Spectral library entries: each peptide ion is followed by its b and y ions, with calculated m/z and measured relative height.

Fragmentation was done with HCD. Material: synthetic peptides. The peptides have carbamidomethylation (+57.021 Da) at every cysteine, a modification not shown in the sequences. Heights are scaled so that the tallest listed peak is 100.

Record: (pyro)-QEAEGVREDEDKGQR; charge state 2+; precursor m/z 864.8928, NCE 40
(175.119 31.0) (y1)
(241.082 7.0) (b2)
(303.178 4.0) (y2)
(312.119 19.0) (b3)
(360.199 10.0) (y3)
(441.162 7.0) (b4)
(488.294 100.0) (y4)
(498.183 14.0) (b5)
(603.321 8.0) (y5)
(644.816 19.0) (y11++)
(709.337 4.0) (y12++)
(732.363 19.0) (y6)
(744.856 4.0) (y13++)
(753.353 6.0) (b7)
(847.390 12.0) (y7)
(976.433 13.0) (y8)
(997.422 32.0) (b9)
(1126.465 8.0) (b10)
(1241.492 58.0) (b11)
(1369.587 7.0) (b12)

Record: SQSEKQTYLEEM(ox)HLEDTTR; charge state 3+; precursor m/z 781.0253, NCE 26
(216.098 66.7) (b2)
(377.214 66.7) (y3)
(436.217 33.3) (y7++)
(509.735 33.3) (y8++)
(621.284 66.7) (y5)
(688.326 33.3) (b6)
(734.368 66.7) (y6)
(871.427 66.7) (y7)
(891.404 33.3) (y14++)
(955.452 66.7) (y15++)
(982.931 66.7) (b16++)
(1063.489 100.0) (y17++)

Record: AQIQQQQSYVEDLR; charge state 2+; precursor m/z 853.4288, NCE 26
(175.119 14.0) (y1)
(200.103 100.0) (b2)
(288.203 21.0) (y2)
(313.187 37.0) (b3)
(403.230 29.0) (y3)
(441.246 20.0) (b4)
(532.273 50.0) (y4)
(569.304 20.0) (b5)
(631.341 40.0) (y5)
(633.310 9.0) (y10++)
(697.363 33.0) (b6)
(753.881 37.0) (y12++)
(794.404 33.0) (y6)
(817.910 2.0) (y13++)
(825.421 11.0) (b7)
(881.436 67.0) (y7)
(912.453 5.0) (b8)
(1009.495 57.0) (y8)
(1075.517 5.0) (b9)
(1137.553 63.0) (y9)
(1174.585 6.0) (b10)
(1265.612 60.0) (y10)
(1303.628 4.0) (b11)
(1393.671 32.0) (y11)
(1506.755 14.0) (y12)